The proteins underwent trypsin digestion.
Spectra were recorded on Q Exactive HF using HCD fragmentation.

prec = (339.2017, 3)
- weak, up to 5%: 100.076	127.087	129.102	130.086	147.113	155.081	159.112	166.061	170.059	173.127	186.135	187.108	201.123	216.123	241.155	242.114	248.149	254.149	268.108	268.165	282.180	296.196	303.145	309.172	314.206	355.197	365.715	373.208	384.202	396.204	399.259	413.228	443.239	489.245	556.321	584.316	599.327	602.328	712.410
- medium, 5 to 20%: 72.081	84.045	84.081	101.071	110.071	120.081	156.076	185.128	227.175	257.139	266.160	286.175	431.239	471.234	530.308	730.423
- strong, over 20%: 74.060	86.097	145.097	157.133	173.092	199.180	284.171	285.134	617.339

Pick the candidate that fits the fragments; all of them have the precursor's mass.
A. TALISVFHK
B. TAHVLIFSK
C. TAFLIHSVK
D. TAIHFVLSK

A - TALISVFHK. Matching b and y ions: 13 for A, 3 for B, 3 for C and 6 for D.

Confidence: high, 99%
Fragment assignments:
m/z 147.113: y1 +K
m/z 74.060: y1^2+
m/z 284.171: y2 +H
m/z 431.239: y3 +F
m/z 216.123: y3^2+
m/z 530.308: y4 +V
m/z 617.339: y5 +S
m/z 309.172: y5^2+
m/z 730.423: y6 +I
m/z 365.715: y6^2+
m/z 173.092: b2 +TA
m/z 286.175: b3 +L
m/z 399.259: b4 +I
m/z 129.102: y1-H2O
m/z 130.086: y1-NH3
m/z 266.160: y2-H2O
m/z 413.228: y3-H2O
m/z 599.327: y5-H2O
m/z 712.410: y6-H2O
m/z 155.081: b2-H2O
m/z 268.165: b3-H2O
m/z 145.097: a2
m/z 157.133: AL-CO internal
m/z 159.112: SV-CO internal
m/z 173.127: IS-CO internal
m/z 185.128: AL internal
m/z 187.108: SV internal
m/z 199.180: LI-CO internal
m/z 201.123: IS internal
m/z 227.175: LI internal
m/z 257.139: FH-CO internal
m/z 285.134: FH internal
m/z 296.196: LIS-H2O internal
m/z 314.206: LIS internal
m/z 384.202: VFH internal
m/z 471.234: SVFH internal
m/z 72.081: V immonium
m/z 84.081: K-NH3 immonium
m/z 86.097: L/I immonium
m/z 110.071: H immonium
m/z 120.081: F immonium